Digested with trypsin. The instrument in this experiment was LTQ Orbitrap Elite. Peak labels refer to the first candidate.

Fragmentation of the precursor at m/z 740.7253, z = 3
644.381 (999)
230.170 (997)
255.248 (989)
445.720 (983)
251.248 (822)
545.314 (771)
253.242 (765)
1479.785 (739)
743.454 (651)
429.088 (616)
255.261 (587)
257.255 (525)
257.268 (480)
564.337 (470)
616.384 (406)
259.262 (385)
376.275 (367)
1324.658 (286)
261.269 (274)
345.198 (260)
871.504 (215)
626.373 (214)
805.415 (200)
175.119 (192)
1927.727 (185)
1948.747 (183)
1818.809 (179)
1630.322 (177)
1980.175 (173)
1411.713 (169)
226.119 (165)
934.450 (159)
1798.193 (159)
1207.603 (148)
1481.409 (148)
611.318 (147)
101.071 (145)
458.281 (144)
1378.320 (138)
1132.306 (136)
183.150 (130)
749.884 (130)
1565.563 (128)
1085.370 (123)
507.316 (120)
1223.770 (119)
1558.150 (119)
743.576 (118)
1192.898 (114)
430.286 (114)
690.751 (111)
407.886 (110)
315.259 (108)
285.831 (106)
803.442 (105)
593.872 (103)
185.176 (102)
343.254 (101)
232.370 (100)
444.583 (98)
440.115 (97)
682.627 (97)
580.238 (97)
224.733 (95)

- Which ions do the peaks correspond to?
  b4	644.38
tag ion	230.17
b3	545.31
b5	743.45
y3	564.34
a4	616.38
y1	376.28
b1	345.20
b6	871.50
b4-18	626.37
internal PAG	226.12
Q immonium	101.07
b2	458.28
y2	507.32
a2	430.29

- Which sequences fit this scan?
  (tmt)-DISVVQESPAGSQEGMK(tmt)
Est. probability: 0.99